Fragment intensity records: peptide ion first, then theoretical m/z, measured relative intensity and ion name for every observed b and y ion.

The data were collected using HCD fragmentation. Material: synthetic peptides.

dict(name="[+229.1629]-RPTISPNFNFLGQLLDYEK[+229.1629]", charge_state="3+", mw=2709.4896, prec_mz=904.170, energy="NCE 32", mz_array=[376.276,386.271,392.748,498.295,505.318,569.321,571.830,628.851,668.382,697.456,702.385,758.927,783.409,787.438,851.467,896.493,908.009,1009.577,1022.065,1103.597,1137.635,1142.652,1194.657,1307.741,1403.763,1573.869], intensity_array=[39.5,13.2,2.6,15.8,29.0,2.6,21.1,100.0,60.5,2.6,86.9,55.3,81.6,42.1,89.5,81.6,42.1,29.0,21.1,2.6,5.3,5.3,36.8,7.9,2.6,2.6], annotation=["y1","b1","b5++","b7++","y2","y7++","b8++","b9++","y3","b4","b10++","b11++","y4","b12++","b13++","y5","b14++","y6","b16++","b17++","y7","b8","y8","y9","b10","b12"])

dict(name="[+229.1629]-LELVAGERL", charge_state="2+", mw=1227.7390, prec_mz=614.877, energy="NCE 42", mz_array=[132.102,288.203,343.254,417.246,472.297,474.267,545.304,549.329,585.381,644.373,684.449,755.486,757.457,812.508,886.499,941.551], intensity_array=[6.0,31.0,43.0,5.0,92.0,7.0,16.0,9.0,100.0,32.0,68.0,26.0,26.0,25.0,34.0,17.0], annotation=["y1","y2","b1","y3","b2","y4","y5","b8++","b3","y6","b4","b5","y7","b6","y8","b7"])

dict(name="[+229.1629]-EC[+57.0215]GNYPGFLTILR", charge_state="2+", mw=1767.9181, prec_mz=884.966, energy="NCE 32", mz_array=[175.119,288.203,359.213,401.287,502.335,519.243,576.265,615.419,690.308,762.487,819.509,853.371,916.561,950.424,1007.445,1079.625,1154.514,1193.668,1250.689,1267.598,1368.646,1410.720,1481.730,1594.814], intensity_array=[57.0,8.0,54.0,6.0,9.0,20.0,8.0,7.0,50.0,3.0,6.0,100.0,75.0,3.0,22.0,21.0,25.0,9.0,22.0,16.0,18.0,45.0,11.0,19.0], annotation=["y1","y2","b1","y3","y4","b2","b3","y5","b4","y6","y7","b5","y8","b6","b7","y9","b8","y10","y11","b9","b10","y12","b11","b12"])

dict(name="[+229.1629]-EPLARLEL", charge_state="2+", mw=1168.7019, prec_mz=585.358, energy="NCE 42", mz_array=[132.102,261.145,359.213,374.229,398.748,406.255,455.290,456.266,519.811,530.330,569.350,601.367,640.387,714.451,811.504], intensity_array=[9.0,7.0,100.0,1.0,44.0,1.0,5.0,21.0,12.0,4.0,48.0,6.0,21.0,4.0,59.0], annotation=["y1","y2","b1","y3","b5++","y7++","b6++","b2","b7++","y4","b3","y5","b4","y6","y7"])

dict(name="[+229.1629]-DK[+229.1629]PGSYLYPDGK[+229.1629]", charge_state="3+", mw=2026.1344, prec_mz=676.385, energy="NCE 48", mz_array=[323.192,345.197,351.731,376.276,400.258,428.768,433.297,472.284,548.324,553.816,610.358,645.377,702.455,799.508,808.440,856.529,921.524,943.561,1106.625], intensity_array=[7.0,56.0,16.0,15.0,3.0,16.0,100.0,49.0,37.0,17.0,2.0,31.0,10.0,1.0,4.0,2.0,6.0,6.0,2.0], annotation=["y4++","b1","b2++","y1","b3++","b4++","y2","b5++","y3","b6++","b7++","y4","b2","b3","y5","b4","y6","b5","b6"])

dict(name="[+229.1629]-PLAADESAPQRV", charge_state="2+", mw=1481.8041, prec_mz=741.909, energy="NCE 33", mz_array=[440.307,499.299,511.344,582.381,657.368,683.370,697.408,786.410,826.451,901.437,913.483,972.474,984.520,1043.512], intensity_array=[30.0,27.0,45.0,17.0,51.0,58.0,89.0,100.0,27.0,17.0,18.0,36.0,62.0,41.0], annotation=["b2","y4","b3","b4","y6","b11++","b5","y7","b6","y8","b7","y9","b8","y10"])